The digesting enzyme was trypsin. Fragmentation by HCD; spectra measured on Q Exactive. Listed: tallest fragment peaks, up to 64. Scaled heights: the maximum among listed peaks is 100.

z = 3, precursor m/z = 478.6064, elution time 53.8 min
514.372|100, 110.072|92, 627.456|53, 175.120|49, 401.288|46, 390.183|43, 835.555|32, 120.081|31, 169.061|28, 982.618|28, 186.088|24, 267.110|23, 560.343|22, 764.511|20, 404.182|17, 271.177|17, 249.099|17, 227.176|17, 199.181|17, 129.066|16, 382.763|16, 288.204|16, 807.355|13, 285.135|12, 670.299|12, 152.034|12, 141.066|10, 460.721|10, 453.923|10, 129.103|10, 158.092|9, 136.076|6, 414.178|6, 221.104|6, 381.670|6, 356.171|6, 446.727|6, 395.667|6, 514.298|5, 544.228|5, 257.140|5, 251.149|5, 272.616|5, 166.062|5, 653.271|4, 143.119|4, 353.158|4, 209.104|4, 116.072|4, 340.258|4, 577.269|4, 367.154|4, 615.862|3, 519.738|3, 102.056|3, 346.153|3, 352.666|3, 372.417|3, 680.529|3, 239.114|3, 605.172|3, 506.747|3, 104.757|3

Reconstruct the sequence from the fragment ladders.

A precursor at m/z 478.6064 with charge 3+ means a neutral mass of 1432.797 Da.

y ladder (C-terminus first), start = water + proton (19.018):
y1 175.120: +156.102 = R
y2 288.204: +113.084 = L/I
y3 401.288: +113.084 = L/I
y4 514.372: +113.084 = L/I
y5 627.456: +113.084 = L/I
y6 764.511: +137.055 = H
y7 835.555: +71.044 = A
y8 982.618: +147.063 = F
MH+ minus the last y ion: 451.19 = unidentified residues

We read the b series from the N-terminus, starting from a proton (1.007):
b2 186.088: +185.081 = perhaps A + N, or G + Q (order unknown)
b? 670.299: +484.211 = unidentified residues
b? 807.355: +137.056 = H

The complement of y 982.618 lies 266.11 from b 186.088: perhaps E + H (order unknown)

Sequence with mass gaps: <gap 185.081><gap 266.11>FAHLLLLR. Each L may be isoleucine.

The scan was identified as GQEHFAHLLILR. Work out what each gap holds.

The gap of 185.081 is GQ, calculated 185.080.
The gap of 266.11 is EH, calculated 266.102.
Calculated mass 1432.794 Da; observed 1432.797 Da.

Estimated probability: 0.99
Fragment matches:
imm. E: 102.056
imm. H: 110.072
imm. F: 120.081
a2: 158.092
b2-NH3: 169.061
y1: 175.120
b2: 186.088
internal LL-CO: 199.181
internal AH: 209.104
internal LL: 227.176
internal EH-CO: 239.114
internal EH-H2O: 249.099
internal HL: 251.149
internal HF-CO: 257.140
internal EH: 267.110
y2-NH3: 271.177
internal HF: 285.135
y2: 288.204
internal LLI: 340.258
internal HFA: 356.171
y6++: 382.763
b7-NH3++: 395.667
y3: 401.288
b7++: 404.182
internal EHF: 414.178
b8++: 460.721
y4: 514.372
y9++: 560.343
y10-H2O++: 615.862
y5: 627.456
b6-NH3: 653.271
b6: 670.299
y6: 764.511
b7: 807.355
y7: 835.555
y8: 982.618